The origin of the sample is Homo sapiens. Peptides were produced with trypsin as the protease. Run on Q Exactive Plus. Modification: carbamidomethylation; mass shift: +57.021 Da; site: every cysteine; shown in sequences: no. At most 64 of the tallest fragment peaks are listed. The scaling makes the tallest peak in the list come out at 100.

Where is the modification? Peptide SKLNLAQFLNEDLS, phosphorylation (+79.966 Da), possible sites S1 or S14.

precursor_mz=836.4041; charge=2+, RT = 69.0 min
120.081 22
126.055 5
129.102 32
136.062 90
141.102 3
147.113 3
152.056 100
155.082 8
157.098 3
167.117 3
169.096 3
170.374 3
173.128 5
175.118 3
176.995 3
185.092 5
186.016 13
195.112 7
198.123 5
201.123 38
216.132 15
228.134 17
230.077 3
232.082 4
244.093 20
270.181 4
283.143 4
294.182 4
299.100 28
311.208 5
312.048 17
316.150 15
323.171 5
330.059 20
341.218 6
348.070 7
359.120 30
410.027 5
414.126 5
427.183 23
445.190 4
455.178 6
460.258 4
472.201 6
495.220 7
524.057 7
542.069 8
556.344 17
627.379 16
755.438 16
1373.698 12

The peptide is SKLNLAQFLNEDLS(+79.97), with the modification on S14. The modification must be on S14, not on S1, to fit y2 at 299.100, b5 at 556.344 and b7 at 755.438.

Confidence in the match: firm, 99%
Fragment annotation:
201.123 y2-H3PO4
359.120 int. NED
299.100 y2
120.081 immonium F
556.344 b5
755.438 b7
627.379 b6
316.150 y3-H3PO4
216.132 b2
186.016 y1
1373.698 b12
341.218 int. LNL
472.201 int. LNED
198.123 b2-H2O
311.208 b3-H2O
414.126 y3
445.190 y4-H3PO4